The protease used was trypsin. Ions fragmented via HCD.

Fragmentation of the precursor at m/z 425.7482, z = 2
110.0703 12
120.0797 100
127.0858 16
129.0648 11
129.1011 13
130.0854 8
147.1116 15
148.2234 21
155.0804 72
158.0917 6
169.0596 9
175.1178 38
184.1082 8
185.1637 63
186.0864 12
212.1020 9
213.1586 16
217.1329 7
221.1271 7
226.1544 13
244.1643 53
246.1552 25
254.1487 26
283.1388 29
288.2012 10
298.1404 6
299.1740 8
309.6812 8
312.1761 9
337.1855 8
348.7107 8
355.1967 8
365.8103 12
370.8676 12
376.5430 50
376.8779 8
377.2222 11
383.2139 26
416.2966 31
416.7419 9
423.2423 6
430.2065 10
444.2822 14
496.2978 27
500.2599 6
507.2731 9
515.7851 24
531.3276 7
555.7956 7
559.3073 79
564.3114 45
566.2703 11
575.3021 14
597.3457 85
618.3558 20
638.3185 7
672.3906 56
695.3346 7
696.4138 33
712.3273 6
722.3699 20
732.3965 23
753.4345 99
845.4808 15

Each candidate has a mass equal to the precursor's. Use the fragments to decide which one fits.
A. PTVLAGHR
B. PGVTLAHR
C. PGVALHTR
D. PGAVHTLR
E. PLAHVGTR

Candidate B, PGVTLAHR.

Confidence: 99%
Fragment annotation: 753.43 y7; 597.35 y5; 155.08 b2; 175.12 y1; 696.41 y6; 496.30 y4; 383.21 y3; 254.15 b3; 127.09 a2; 226.15 a3; 110.07 imm. H; 377.22 y7++; 416.74 parent-H2O++; 312.18 y2; 337.19 b4-H2O; 348.71 y6++; 355.20 b4; 299.17 y5++; 158.09 y1-NH3